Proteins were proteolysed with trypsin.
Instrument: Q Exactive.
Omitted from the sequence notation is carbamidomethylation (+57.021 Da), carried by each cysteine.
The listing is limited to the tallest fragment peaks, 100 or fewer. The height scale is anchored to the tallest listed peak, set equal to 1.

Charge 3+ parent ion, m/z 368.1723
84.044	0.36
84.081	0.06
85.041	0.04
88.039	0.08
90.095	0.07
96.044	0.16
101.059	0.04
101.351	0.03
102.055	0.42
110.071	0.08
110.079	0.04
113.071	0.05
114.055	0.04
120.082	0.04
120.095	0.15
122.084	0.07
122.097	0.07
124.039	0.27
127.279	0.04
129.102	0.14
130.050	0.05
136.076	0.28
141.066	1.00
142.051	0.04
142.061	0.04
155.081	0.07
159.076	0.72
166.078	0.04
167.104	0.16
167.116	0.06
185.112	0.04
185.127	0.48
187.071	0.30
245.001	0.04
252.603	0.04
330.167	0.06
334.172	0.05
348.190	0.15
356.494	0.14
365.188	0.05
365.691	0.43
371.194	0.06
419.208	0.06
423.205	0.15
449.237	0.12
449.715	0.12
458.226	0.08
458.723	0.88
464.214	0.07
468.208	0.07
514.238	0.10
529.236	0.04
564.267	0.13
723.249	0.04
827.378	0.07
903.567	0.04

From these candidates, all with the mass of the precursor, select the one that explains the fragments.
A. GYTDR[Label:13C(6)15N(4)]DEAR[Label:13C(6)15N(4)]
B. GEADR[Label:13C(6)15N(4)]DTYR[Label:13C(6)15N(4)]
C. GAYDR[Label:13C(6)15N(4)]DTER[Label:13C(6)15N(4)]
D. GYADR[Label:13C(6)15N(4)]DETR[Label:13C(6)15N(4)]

Option B. The matched b and y ions number 1 for A, 8 for B, 1 for C and 1 for D.

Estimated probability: 99%
Peak identities: 458.723 = y7^2 | 159.076 = a2 | 185.127 = y1 | 365.691 = y5^2 | 102.055 = imm E | 84.044 = imm E-H2O | 187.071 = b2 | 136.076 = imm Y | 348.190 = y2 | 423.205 = y6^2 | 564.267 = y4 | 449.237 = y3 | 449.715 = y7-H2O^2 | 514.238 = y8-H2O^2 | 88.039 = imm D | 468.208 = int. ADR[Label:13C(6)15N(4)]D | 167.116 = y1-H2O